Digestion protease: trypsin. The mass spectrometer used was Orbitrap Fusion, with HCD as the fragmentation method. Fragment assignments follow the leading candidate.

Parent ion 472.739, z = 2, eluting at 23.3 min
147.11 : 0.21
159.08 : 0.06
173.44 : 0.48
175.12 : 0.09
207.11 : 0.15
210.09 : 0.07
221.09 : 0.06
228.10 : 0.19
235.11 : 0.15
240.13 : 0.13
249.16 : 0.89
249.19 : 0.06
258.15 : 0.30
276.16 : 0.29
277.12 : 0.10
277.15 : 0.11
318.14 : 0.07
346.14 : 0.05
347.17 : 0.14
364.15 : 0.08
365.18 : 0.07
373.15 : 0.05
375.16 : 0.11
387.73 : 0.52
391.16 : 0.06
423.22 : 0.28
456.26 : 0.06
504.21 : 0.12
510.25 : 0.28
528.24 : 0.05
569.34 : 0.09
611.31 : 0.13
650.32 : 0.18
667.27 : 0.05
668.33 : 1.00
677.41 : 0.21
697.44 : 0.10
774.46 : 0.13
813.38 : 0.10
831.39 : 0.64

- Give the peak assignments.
  y1: 147.11
int. GT: 159.08
int. SF-CO: 207.11
int. YG: 221.09
int. SF: 235.11
a2: 249.16
y2-H2O: 258.15
y2: 276.16
int. FE: 277.12
b2: 277.15
int. SFE-H2O: 346.14
int. SFE: 364.15
y3: 423.22
y4: 510.25
y5: 611.31
y6-H2O: 650.32
y6: 668.33
y7-H2O: 813.38
y7: 831.39

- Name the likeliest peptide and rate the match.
  IYGTSFEK [very high]

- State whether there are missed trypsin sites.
  It has none.

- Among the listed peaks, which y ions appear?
  y1, y2, y3, y4, y5, y6 and y7.

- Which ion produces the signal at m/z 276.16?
  Identity of m/z 276.16: y2 - the last 2 residues (EK), charge 1+.